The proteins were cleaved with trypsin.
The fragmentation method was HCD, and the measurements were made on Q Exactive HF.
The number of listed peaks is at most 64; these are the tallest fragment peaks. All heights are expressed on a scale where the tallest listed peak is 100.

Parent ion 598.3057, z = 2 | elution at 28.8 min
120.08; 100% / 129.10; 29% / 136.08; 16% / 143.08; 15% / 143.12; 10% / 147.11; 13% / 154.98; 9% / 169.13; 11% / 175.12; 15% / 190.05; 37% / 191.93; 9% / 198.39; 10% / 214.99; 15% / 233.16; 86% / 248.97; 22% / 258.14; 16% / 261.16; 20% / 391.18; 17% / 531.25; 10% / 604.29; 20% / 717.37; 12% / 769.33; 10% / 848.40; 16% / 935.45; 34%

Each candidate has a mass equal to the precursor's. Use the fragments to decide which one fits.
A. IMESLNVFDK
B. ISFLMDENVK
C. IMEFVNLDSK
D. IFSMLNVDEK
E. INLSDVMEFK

D - IFSMLNVDEK. Compare the matched b and y ions: 1 for A, 3 for B, 1 for C, 7 for D and 1 for E.

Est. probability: 0.99
Ions assigned: y1+ = 147.11, y3+ = 391.18, y5+ = 604.29, y6+ = 717.37, y7+ = 848.40, y8+ = 935.45, b2+ = 261.16, y1-H2O+ = 129.10, y2-H2O+ = 258.14, a2+ = 233.16, F immonium = 120.08